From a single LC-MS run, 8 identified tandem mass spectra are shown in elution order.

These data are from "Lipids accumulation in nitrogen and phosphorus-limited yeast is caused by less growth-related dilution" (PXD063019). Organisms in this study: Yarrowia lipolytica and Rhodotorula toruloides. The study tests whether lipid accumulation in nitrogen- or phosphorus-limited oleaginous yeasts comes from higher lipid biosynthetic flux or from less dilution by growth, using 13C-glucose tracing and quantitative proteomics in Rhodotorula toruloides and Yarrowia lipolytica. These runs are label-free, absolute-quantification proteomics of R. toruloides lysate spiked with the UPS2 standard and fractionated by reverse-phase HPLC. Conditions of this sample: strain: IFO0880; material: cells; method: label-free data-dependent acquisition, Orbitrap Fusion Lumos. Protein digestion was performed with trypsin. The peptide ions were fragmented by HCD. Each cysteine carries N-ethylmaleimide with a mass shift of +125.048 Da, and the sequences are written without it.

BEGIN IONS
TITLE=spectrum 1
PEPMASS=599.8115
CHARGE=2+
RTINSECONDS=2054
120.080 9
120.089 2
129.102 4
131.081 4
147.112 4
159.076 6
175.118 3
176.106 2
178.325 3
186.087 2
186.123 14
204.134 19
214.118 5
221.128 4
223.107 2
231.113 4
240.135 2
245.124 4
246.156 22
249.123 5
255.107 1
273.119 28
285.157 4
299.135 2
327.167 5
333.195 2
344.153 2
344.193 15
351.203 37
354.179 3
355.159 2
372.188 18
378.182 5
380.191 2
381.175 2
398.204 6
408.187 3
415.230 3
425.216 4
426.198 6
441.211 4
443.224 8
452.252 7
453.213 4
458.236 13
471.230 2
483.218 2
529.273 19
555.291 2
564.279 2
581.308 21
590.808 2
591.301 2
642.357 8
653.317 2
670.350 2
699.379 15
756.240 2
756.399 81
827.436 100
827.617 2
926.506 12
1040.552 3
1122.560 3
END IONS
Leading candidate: SANVAGGLAPDAR
Confidence in the match: 99%
Calculated mass: 1197.6102 Da
Backbone bonds with an ion: 10 of 12
What each peak is:
827.436,y9
756.399,y8
273.119,b3
246.156,y2
529.273,y5
372.188,b4
344.193,a4
699.379,y7
186.123,int NV-CO
458.236,y4
926.506,y10
642.357,y6
443.224,b5
159.076,b2
426.198,b5-NH3
214.118,int NV
245.124,a3
285.157,int ANV
441.211,y4-NH3
425.216,b5-H2O
131.081,a2
354.179,b4-H2O
415.230,a5
1040.552,y11
175.118,y1
590.808,parent-H2O++
591.301,parent-NH3++
670.350,b8
186.087,int AN
355.159,b4-NH3
344.153,y3-NH3
483.218,b6-NH3
255.107,b3-H2O

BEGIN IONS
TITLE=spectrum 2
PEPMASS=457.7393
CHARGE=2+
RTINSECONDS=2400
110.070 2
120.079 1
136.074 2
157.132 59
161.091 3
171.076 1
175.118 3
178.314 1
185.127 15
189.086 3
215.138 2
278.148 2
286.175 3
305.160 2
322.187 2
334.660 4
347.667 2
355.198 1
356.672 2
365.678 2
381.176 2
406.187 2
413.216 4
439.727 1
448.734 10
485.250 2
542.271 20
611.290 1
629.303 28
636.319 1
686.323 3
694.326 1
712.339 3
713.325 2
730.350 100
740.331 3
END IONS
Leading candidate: AITSGYFR
Confidence in the match: 99%
Calculated mass: 913.4658 Da
Backbone bonds with an ion: 6 of 7
What each peak is:
730.350,y6
157.132,a2
629.303,y5
542.271,y4
185.127,b2
448.734,parent-H2O++
413.216,y7-H2O++
189.086,int TS
175.118,y1
712.339,y6-H2O
286.175,b3
161.091,int TS-CO
356.672,y6-H2O++
305.160,y2-NH3
136.074,Imm-Y
485.250,y3
713.325,y6-NH3
322.187,y2
365.678,y6++
215.138,int IT
120.079,Imm-F
171.076,int TS-H2O
611.290,y5-H2O
355.198,b4-H2O

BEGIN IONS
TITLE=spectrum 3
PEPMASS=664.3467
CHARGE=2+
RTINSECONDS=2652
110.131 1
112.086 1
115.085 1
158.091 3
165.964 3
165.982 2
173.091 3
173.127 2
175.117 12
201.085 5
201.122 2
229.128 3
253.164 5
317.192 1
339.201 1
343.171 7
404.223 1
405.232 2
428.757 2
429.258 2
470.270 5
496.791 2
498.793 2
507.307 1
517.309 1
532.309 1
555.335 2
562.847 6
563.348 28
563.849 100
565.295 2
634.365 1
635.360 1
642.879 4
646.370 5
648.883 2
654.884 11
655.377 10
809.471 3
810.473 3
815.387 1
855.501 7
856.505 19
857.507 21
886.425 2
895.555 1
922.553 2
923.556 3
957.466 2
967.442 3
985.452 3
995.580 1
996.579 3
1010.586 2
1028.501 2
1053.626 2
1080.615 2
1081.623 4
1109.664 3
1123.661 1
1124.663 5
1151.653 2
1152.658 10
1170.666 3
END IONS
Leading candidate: SIVAAASYPAYSK
Confidence in the match: 90%
Calculated mass: 1326.6820 Da
Backbone bonds with an ion: 6 of 12
What each peak is:
1028.501,y10
173.127,a2
565.295,y5
957.466,y9
886.425,y8
201.122,b2
815.387,y7
Probably co-isolated: AELRPLQISAAR (2+, m/z 662.89): y1 175.117, b2 201.085, y3 317.192, y4 404.223, b4 470.270, y5 517.309, y8 855.501

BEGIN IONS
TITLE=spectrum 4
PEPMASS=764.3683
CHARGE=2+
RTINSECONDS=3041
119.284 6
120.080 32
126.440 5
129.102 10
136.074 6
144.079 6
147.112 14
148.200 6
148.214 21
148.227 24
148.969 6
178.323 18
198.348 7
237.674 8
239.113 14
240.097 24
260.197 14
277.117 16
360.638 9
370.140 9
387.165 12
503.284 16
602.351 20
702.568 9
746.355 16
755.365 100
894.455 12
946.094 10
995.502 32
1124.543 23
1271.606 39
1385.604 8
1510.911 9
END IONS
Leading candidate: QQFETEYVNEIK
Confidence in the match: 99%
Calculated mass: 1526.7253 Da
Backbone bonds with an ion: 8 of 11
What each peak is:
755.365,parent-H2O++
1271.606,y10
120.080,Imm-F
995.502,y8
240.097,b2-NH3
1124.543,y9
602.351,y5
503.284,y4
277.117,int FE
260.197,y2
147.112,y1
239.113,b2-H2O
894.455,y7
387.165,b3-NH3
129.102,y1-H2O
136.074,Imm-Y

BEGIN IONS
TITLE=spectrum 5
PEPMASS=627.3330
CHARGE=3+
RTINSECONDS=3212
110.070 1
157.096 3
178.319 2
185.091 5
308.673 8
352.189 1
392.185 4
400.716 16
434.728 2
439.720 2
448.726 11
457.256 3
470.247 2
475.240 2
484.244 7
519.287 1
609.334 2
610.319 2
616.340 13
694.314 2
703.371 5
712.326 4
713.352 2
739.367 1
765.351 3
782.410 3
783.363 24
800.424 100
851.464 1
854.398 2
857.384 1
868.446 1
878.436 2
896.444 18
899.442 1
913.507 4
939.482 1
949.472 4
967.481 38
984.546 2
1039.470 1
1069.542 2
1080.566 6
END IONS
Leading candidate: EVHSTSAALAIPSPSTVGR
Confidence in the match: 90%
Calculated mass: 1878.9799 Da
Backbone bonds with an ion: 8 of 18
What each peak is:
800.424,y8
967.481,b10
783.363,b8
896.444,b9
400.716,y8++
616.340,y6
448.726,b9++
308.673,y6++
484.244,b10++
1080.566,b11
703.371,y7
185.091,int PS
392.185,b8++
949.472,b10-H2O
712.326,b7
913.507,y9
765.351,b8-H2O
457.256,y9++
157.096,int VG
782.410,y8-H2O
878.436,b9-H2O
694.314,b7-H2O
439.720,b9-H2O++
475.240,b10-H2O++
984.546,y10
519.287,y5
868.446,a9
939.482,a10
110.070,Imm-H
352.189,y7++

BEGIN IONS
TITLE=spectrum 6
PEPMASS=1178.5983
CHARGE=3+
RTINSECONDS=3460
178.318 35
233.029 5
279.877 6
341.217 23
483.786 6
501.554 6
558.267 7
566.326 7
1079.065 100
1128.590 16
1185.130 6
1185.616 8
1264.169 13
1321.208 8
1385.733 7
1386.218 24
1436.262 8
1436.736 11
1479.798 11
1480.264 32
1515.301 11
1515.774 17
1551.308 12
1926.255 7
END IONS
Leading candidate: FGASAAASTENGTLVPAGETGTLRPPPSSATAPQPPK
Confidence in the match: 90%
Calculated mass: 3532.7798 Da
Backbone bonds with an ion: 10 of 36
What each peak is:
1079.065,y22++
341.217,y3
1128.590,y23++
1264.169,y26++
1515.301,y31++
1436.262,y29++
1321.208,y27++
1385.733,y28++
566.326,y5
558.267,b7-H2O
1185.130,y24++

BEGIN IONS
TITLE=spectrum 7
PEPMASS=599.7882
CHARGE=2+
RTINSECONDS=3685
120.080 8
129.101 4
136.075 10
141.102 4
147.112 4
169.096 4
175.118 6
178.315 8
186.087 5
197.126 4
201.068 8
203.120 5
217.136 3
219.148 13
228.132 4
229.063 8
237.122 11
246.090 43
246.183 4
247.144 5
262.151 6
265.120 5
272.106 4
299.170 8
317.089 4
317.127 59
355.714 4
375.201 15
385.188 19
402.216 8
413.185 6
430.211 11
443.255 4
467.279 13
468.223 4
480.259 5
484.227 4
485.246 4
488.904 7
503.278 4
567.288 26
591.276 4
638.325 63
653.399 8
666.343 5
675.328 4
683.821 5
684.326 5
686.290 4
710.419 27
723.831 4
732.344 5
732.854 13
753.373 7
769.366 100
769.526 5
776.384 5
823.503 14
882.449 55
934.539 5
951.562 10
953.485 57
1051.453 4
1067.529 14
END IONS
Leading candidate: MNALMASFASR
Confidence in the match: 99%
Calculated mass: 1197.5634 Da
Backbone bonds with an ion: 9 of 10
What each peak is:
769.366,y7
638.325,y6
317.127,b3
953.485,y9
882.449,y8
246.090,b2
567.288,y5
385.188,y7++
1067.529,y10
430.211,b4
402.216,a4
229.063,b2-NH3
120.080,Imm-F
299.170,int NAL
175.118,y1
262.151,y2
413.185,b4-NH3
480.259,y4
186.087,int NA
591.276,parent-NH3++

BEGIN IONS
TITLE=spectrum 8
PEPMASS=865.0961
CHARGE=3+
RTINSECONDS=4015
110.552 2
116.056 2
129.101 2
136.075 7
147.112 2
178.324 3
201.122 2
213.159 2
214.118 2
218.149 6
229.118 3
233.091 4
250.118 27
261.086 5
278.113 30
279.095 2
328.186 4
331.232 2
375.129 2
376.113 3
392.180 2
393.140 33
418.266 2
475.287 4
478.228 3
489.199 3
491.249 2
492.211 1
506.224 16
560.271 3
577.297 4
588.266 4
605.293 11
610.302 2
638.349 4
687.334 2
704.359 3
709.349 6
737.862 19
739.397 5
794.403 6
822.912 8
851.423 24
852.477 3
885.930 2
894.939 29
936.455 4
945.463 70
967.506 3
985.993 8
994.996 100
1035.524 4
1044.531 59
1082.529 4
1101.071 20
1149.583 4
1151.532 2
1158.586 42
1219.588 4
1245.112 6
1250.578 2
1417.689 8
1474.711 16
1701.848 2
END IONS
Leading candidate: NYDLVVTSGGIGPTHDDITYGSIAK
Confidence in the match: 99%
Calculated mass: 2592.2708 Da
Backbone bonds with an ion: 22 of 24
What each peak is:
994.996,y20++
945.463,y19++
1044.531,y21++
1158.586,y23++
393.140,b3
278.113,b2
894.939,y18++
250.118,a2
851.423,y17++
1101.071,y22++
737.862,y14++
506.224,b4
1474.711,y14
605.293,b5
822.912,y16++
1417.689,y13
985.993,y20-H2O++
136.075,Imm-Y
218.149,y2
709.349,y13++
794.403,y15++
261.086,b2-NH3
739.397,y7
475.287,y5
1082.529,y10
1149.583,y23-H2O++
936.455,y19-H2O++
588.266,b5-NH3
328.186,int DLV
1219.588,y11
1035.524,y21-H2O++
638.349,y6
577.297,a5
852.477,y8
489.199,b4-NH3
376.113,b3-NH3
229.118,int DL
704.359,b6
478.228,a4
967.506,y9
392.180,int YDL
375.129,b3-H2O
201.122,y2-NH3
147.112,y1
213.159,int LV
418.266,y4
885.930,y18-H2O++
491.249,int YDLV
331.232,y3
279.095,int YD
1701.848,y17
610.302,y11++
129.101,y1-H2O
687.334,b6-NH3